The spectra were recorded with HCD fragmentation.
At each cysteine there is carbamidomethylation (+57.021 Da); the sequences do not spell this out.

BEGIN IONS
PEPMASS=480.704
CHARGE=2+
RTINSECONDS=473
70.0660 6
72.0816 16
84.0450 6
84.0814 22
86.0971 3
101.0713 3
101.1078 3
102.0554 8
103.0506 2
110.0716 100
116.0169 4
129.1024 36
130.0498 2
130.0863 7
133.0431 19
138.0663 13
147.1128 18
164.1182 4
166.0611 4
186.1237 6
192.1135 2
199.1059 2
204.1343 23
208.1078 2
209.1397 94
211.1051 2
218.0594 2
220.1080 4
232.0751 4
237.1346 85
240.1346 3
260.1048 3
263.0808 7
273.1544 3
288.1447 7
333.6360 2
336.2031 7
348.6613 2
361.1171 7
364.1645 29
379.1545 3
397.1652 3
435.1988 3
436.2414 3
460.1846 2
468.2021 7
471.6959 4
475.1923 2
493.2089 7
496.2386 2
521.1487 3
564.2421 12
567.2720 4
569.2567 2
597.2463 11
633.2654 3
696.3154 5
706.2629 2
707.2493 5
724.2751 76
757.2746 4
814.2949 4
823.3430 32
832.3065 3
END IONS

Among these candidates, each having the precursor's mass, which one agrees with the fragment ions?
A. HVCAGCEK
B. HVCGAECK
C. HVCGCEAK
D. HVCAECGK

It's D: HVCAECGK. b and y ions with a match: 9 for A, 7 for B, 7 for C and 13 for D.

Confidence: confident, 99%
Marked peaks:
ion	m/z
y1	147.11
y2	204.13
y3	364.16
y4	493.21
y5	564.24
y6	724.28
y7	823.34
b2	237.13
b3	397.17
b4	468.20
b5	597.25
b6	757.27
b7	814.29
y1-H2O	129.10
y1-NH3	130.09
y2-H2O	186.12
y4-H2O	475.19
y6-H2O	706.26
y6-NH3	707.25
b3-H2O	379.15
a2	209.14
parent-H2O++	471.70
internal-CG	218.06
internal-CA	232.08
internal-VC	260.10
internal-CAE	361.12
internal-VCAE	460.18
internal-CAEC	521.15
immonium V	72.08
immonium E-H2O	84.05
immonium K-NH3	84.08
immonium K	101.11
immonium E	102.06
immonium H	110.07
immonium C(cam)	133.04